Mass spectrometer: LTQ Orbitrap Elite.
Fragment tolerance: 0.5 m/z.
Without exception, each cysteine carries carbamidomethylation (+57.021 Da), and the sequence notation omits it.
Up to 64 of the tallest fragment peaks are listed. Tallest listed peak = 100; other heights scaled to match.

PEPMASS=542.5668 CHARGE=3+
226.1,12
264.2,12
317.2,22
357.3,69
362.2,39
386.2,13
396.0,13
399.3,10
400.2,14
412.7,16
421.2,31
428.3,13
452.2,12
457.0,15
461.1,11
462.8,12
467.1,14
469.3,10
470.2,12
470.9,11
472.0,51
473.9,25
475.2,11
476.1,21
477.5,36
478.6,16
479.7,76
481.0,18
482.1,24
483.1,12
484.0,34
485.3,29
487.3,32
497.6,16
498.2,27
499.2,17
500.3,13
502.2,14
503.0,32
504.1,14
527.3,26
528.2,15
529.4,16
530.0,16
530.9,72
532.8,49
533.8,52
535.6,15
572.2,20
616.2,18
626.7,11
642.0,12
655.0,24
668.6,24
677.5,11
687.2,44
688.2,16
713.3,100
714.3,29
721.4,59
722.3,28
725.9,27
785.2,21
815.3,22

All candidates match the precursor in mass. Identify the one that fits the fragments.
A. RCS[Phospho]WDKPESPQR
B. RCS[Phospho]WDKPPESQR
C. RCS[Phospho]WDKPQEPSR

A, RCS[Phospho]WDKPESPQR. Matched b and y ions per candidate: 14 for A, 12 for B and 12 for C.

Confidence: almost certain
Fragment annotation:
713.3 y(6)
357.3 y(6) 2+
687.2 b(5)-H3PO4
484.0 b(3)
487.3 y(4)
421.2 y(7) 2+
714.3 y(6) 13C
815.3 b(6)-H3PO4
317.2 b(2)
785.2 b(5)
572.2 b(4)-H3PO4 or y(9) 2+
616.2 y(5)
688.2 b(5)-H3PO4 13C
457.0 b(7)-H3PO4 2+ or b(6) 2+
467.1 b(3)-NH3
400.2 y(3)
386.2 b(3)-H3PO4
677.5 b(11)-H3PO4 2+